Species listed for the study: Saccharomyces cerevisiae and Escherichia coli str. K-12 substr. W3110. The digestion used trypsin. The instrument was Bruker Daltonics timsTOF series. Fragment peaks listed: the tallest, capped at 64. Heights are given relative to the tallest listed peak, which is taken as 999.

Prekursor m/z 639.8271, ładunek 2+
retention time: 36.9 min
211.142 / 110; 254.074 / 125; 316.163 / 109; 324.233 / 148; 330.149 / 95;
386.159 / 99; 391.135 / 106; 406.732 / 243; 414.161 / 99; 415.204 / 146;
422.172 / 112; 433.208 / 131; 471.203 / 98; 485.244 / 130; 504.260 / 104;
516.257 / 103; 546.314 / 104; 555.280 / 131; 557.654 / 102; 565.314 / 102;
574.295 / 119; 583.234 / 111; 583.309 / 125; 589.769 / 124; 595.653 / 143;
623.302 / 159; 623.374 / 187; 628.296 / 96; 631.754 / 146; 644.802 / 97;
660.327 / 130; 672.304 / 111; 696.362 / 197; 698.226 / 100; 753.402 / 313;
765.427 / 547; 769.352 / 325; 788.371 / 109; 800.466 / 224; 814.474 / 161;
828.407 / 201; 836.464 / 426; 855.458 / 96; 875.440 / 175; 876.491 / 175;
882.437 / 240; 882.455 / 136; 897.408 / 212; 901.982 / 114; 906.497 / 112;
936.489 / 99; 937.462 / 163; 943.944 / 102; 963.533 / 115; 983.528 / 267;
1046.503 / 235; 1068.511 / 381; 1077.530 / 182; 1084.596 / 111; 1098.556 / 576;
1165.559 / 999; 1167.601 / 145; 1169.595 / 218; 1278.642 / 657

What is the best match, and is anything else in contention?
* LPGEEGLWQIH (confidence 0.99)

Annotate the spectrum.
* 583.309 = y4
* 753.402 = y6
* 882.455 = y7
* 1068.511 = y9
* 1165.559 = y10
* 211.142 = b2
* 696.362 = b7
* 882.437 = b8
* 433.208 = y7-NH3^2
* 1278.642 = parent

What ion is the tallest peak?
m/z 1165.559 corresponds to y10, i.e. the last 10 residues (PGEEGLWQIH), charge 1+.

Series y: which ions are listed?
y4, y6, y7, y9 and y10.